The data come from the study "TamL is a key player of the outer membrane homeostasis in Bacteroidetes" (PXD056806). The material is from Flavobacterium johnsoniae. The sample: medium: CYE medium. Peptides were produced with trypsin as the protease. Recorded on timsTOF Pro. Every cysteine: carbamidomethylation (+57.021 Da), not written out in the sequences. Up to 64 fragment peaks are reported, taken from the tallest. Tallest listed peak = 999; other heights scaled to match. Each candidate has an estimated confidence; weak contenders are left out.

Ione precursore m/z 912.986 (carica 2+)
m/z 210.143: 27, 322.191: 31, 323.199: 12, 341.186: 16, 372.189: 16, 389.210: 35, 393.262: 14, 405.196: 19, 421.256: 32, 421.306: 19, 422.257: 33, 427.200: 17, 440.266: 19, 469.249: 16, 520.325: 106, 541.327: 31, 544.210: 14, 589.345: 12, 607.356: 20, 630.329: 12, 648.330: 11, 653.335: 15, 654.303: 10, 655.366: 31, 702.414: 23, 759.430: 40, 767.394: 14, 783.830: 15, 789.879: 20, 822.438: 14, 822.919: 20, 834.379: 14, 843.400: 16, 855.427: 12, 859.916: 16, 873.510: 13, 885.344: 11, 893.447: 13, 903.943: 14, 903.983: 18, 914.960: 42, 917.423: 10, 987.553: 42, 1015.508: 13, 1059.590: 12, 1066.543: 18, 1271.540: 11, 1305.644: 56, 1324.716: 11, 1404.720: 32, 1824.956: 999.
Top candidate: LAHVVSCADIGTVINQK
Match probability: 99%
Theoretical neutral mass: 1823.9564 Da | Intensity explained: 73% | Cleavages seen: 9 of 16 | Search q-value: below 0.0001 | Protein match: Aldehyde oxidase (BKM63_20300, A0A1J7CFH1) | Protein positions: 608-624 | Neutral mass: 1823.957 Da
Marked peaks: 322.19: b3, 372.19: y3-NH3, 389.21: y3, 393.26: a4, 421.26: b4, 520.33: b5, 589.35: b6-H2O, 607.36: b6, 653.34: y12++, 702.41: y6, 759.43: y7, 767.39: b7, 903.98: precursor-H2O++, 987.55: y9, 1066.54: b10, 1305.64: y12, 1404.72: y13, 1824.96: precursor